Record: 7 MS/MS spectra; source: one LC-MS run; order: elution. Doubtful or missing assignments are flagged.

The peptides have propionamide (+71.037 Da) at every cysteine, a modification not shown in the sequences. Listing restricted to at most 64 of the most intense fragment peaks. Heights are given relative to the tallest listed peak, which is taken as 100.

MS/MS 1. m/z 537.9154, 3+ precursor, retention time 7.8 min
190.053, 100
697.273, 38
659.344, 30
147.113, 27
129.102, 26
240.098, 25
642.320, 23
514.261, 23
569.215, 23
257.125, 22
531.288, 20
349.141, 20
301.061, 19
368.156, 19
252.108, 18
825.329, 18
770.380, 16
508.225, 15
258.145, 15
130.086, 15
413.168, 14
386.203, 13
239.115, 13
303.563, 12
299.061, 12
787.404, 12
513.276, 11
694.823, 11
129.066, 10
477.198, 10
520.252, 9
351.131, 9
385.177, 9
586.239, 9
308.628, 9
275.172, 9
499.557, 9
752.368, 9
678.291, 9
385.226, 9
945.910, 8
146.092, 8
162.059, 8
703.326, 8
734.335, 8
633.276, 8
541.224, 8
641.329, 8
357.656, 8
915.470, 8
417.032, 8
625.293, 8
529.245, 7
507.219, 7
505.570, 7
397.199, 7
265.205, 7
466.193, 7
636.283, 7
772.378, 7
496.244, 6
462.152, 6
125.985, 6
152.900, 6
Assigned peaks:
147.113,y1
275.172,y2
531.288,y4
659.344,y5
787.404,y6
915.470,y7
190.053,b1
569.215,b4
697.273,b5
349.141,b5^2
825.329,b6
413.168,b6^2
477.198,b7^2
541.224,b8^2
129.102,y1-H2O
130.086,y1-NH3
258.145,y2-NH3
386.203,y3-NH3
513.276,y4-H2O
514.261,y4-NH3
642.320,y5-NH3
770.380,y6-NH3
703.326,y11-NH3^2
240.098,b2-CH4SO
633.276,b5-CH4SO
162.059,a1
252.108,internal NH
257.125,internal QQ
508.225,internal NHQQ
Peptide call: (ac)-M(ox)NHQQQQQQQQK - very high
Error: +1.5 ppm; Bonds covered: 8 of 11; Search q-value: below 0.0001

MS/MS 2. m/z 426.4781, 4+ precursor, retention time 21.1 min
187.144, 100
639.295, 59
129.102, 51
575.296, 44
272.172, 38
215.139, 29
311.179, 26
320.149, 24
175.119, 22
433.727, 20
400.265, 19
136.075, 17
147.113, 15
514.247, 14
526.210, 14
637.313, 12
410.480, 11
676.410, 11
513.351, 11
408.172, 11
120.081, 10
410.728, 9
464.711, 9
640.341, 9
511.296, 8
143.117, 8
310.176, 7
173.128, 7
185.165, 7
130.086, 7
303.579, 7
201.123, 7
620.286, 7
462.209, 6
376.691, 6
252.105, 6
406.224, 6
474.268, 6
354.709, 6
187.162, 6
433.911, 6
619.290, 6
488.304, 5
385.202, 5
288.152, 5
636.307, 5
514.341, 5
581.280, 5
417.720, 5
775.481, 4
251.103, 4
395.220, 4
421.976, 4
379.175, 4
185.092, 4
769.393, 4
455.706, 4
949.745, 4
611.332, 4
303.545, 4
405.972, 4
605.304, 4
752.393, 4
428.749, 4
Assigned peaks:
175.119,y1
272.172,y2
400.265,y3
513.351,y4
676.410,y5
775.481,y6
488.304,y8^2
462.209,b4
408.172,b7^2
464.711,b8^2
514.247,b9^2
455.706,b8-H2O^2
410.480,parent-CH4SO^4
421.976,parent-H2O^4
136.075,imm Y
410.728,parent-CH4SO^4 13C
Peptide call: M(ox)EKGEHSIVYLKPR - very high
Error: -2.3 ppm; Bonds covered: 9 of 13; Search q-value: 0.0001

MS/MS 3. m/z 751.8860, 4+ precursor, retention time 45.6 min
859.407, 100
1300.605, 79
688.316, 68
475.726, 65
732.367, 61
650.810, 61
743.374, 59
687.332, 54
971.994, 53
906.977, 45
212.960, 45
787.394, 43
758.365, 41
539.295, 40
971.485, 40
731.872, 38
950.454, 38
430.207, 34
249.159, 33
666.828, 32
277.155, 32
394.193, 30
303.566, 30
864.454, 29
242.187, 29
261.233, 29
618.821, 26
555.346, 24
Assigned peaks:
687.332,y6
758.365,y7
859.407,y8
430.207,y8^2
1300.605,y12
650.810,y12^2
906.977,y17^2
971.485,y18^2
864.454,y23^3
688.316,b6
787.394,b7
394.193,b7^2
950.454,b8
475.726,b8^2
732.367,b13^2
666.828,b12-H2O^2
242.187,internal LK
249.159,internal YL-CO
277.155,internal YL
971.994,y18^2 13C
Peptide call: ALNDHHVYLEGTLLKPNMVTAGHACTK - high
Error: +3.0 ppm; Bonds covered: 11 of 26; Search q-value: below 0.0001

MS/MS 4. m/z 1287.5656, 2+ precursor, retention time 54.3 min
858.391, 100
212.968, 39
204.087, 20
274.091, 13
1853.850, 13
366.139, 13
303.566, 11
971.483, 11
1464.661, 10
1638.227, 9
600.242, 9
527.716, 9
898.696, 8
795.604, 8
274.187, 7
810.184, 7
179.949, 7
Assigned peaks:
274.187,y2
858.391,y7
971.483,y8
1464.661,y12
Peptide call: NGNYCVLQM(ox)DQSYIPDENEVR - low

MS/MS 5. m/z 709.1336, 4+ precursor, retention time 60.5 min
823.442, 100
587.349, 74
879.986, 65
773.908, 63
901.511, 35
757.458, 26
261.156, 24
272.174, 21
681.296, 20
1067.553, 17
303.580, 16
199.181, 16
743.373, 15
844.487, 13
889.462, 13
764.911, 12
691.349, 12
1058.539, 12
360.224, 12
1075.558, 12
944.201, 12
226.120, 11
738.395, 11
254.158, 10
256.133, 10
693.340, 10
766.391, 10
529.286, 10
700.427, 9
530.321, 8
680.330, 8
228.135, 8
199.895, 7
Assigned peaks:
261.156,y2
360.224,y3
587.349,y6
700.427,y7
757.458,y8
844.487,y9
901.511,y10
1075.558,y11
738.395,b6
773.908,b13^2
823.442,b14^2
879.986,b15^2
1067.553,b19^2
1058.539,y11-NH3
764.911,b13-H2O^2
272.174,a2
226.120,internal PQ
228.135,internal QV
Peptide call: WLLSHTEQRPQVAVICGSGLGGLVNK - high
Error: -0.6 ppm; Bonds covered: 11 of 25; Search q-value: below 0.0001

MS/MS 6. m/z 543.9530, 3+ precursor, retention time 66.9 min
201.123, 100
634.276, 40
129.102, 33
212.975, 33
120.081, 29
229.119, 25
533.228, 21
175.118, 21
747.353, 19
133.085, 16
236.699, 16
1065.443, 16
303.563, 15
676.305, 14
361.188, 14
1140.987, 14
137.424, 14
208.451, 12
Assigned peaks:
175.118,y1
361.188,y3
533.228,y5
634.276,y6
747.353,y7
229.119,b2
201.123,a2
Peptide call: DLVDKLQALTGDEGR - high
Error: +0.1 ppm; Bonds covered: 6 of 14; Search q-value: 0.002

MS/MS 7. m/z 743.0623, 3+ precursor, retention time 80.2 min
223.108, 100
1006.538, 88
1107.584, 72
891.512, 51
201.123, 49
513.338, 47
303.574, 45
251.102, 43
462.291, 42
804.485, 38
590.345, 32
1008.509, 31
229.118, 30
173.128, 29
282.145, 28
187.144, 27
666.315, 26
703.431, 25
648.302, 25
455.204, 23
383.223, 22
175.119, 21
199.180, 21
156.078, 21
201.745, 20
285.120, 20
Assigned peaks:
462.291,y4
590.345,y5
703.431,y6
804.485,y7
891.512,y8
1006.538,y9
1107.584,y10
251.102,b2
666.315,b6
648.302,b6-H2O
223.108,a2
173.128,internal SI-CO
201.123,internal SI
229.118,internal LD
Peptide call: SYSQSILLDLTDSTLQTTLK - high
Error: +0.9 ppm; Bonds covered: 9 of 19; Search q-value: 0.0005

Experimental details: organism=Bos taurus. Sample details: strain: German Holstein; material: kidney cortex and medulla; medium: total mixed ration, 15% crude protein. Digestion was done with trypsin. Instrument = Q Exactive HF.